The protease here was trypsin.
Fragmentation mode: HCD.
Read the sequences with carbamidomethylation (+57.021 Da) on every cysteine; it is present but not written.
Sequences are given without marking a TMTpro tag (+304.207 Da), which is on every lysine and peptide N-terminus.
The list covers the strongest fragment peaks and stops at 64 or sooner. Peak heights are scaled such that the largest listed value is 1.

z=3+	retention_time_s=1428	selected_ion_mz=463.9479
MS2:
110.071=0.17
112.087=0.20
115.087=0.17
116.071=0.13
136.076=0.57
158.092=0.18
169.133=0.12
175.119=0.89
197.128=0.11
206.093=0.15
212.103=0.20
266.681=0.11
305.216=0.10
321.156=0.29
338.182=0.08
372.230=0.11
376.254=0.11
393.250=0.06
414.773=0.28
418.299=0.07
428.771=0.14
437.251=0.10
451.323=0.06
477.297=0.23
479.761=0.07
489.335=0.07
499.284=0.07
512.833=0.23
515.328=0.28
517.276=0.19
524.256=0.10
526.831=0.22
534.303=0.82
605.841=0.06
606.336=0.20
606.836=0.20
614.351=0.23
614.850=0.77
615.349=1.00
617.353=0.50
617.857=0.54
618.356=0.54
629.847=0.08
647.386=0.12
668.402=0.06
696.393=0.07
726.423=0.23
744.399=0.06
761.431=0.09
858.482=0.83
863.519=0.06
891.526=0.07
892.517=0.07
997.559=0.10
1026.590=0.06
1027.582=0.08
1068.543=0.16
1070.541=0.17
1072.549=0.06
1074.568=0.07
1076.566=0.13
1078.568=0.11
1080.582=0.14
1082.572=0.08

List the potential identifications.
ARPNIPVYR
ID confidence: very strong
Other possibilities: nothing close

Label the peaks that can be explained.
175.119,y1
858.482,y7
534.303,y4
136.076,immonium Y
321.156,y2-NH3
515.328,b2-NH3
477.297,b6²⁺
726.423,b4-NH3
526.831,b7²⁺
212.103,internal PN
112.087,immonium R-NH3
517.276,y4-NH3
158.092,y1-NH3
428.771,b5²⁺
647.386,y5
169.133,internal PV-CO
197.128,internal PV
376.254,b1
372.230,b4²⁺
266.681,b2²⁺
437.251,y3
997.559,y8-NH3
305.216,tag ion
761.431,y6
338.182,y2
499.284,y8-NH3²⁺
744.399,y6-NH3

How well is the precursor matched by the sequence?
The expected m/z is 463.9477, making the error +0.4 ppm.

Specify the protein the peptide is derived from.
N-acetylgalactosamine-6-sulfatase (GALNS, P34059), residues 174 to 182.